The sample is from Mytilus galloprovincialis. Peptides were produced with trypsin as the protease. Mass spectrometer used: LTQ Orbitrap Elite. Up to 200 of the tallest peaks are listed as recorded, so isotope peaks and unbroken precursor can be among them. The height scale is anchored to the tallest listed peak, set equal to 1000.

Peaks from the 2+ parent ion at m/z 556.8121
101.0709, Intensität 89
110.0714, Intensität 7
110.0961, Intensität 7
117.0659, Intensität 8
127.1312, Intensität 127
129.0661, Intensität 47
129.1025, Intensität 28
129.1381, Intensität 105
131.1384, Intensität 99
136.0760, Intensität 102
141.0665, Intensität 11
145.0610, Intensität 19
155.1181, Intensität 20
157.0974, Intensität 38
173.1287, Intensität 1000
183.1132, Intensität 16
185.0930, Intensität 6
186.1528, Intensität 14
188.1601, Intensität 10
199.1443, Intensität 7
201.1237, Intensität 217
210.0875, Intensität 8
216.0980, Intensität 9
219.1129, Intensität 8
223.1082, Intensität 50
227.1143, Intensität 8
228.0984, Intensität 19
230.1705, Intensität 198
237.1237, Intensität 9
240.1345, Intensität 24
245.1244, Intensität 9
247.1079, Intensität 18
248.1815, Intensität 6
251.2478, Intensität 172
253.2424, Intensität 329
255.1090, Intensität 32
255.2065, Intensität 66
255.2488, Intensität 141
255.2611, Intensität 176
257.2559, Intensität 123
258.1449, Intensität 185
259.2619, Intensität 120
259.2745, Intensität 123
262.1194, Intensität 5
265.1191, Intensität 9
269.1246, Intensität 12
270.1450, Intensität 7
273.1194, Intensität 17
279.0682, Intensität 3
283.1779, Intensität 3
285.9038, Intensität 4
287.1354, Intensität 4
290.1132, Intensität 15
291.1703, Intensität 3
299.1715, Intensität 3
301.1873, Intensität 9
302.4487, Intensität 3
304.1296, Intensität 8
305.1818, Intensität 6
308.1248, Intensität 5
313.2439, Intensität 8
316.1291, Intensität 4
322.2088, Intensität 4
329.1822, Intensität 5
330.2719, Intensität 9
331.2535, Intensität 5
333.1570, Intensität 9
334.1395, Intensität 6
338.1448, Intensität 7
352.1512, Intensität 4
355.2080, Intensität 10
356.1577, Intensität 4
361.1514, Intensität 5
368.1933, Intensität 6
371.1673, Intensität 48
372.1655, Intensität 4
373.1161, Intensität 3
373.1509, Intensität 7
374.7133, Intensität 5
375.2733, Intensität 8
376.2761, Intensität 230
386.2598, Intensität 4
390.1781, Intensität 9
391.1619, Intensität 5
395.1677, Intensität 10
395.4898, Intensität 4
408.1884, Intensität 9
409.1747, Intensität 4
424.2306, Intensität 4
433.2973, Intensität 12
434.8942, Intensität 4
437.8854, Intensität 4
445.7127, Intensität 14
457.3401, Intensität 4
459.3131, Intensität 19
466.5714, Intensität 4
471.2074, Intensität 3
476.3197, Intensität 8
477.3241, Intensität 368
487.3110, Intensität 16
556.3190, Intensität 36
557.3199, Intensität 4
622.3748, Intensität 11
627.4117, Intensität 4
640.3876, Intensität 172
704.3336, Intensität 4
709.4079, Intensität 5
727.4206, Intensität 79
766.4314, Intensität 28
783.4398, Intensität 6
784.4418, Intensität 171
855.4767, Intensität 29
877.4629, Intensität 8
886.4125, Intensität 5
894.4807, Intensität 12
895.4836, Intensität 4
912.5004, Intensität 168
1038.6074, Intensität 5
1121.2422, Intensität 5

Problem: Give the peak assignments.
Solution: 376.2761 y1 | 477.3241 y2 | 640.3876 y3 | 727.4206 y4 | 784.4418 y5 | 855.4767 y6 | 912.5004 y7 | 201.1237 b2 | 258.1449 b3 | 329.1822 b4 | 459.3131 y2-H2O | 622.3748 y3-H2O | 709.4079 y4-H2O | 355.2080 y4-H2O++ | 766.4314 y5-H2O | 183.1132 b2-H2O | 240.1345 b3-H2O | 368.1933 b5-H2O | 173.1287 a2 | 301.1873 a4 | 101.0709 int GA-CO | 117.0659 int GS-CO | 129.0661 int GA | 129.1025 int VG-CO | 145.0610 int GS | 157.0974 int VG | 216.0980 int AGS | 237.1237 int YT-CO | 247.1079 int YT-H2O | 265.1191 int YT | 273.1194 int GAGS | 290.1132 int GSY-H2O | 308.1248 int GSY | 334.1395 int SYT-H2O | 352.1512 int SYT | 409.1747 int GSYT | 136.0760 imm. Y | 230.1705 cleaved tag | 127.1312 tag reporter | 129.1381 tag reporter | 131.1384 tag reporter

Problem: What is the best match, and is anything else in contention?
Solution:
1. TVGAGSYTK[TMT6plex] [high, 99%]

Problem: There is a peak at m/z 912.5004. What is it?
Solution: That peak, m/z 912.5004, is y7: the last 7 residues (GAGSYTK), charge 1+.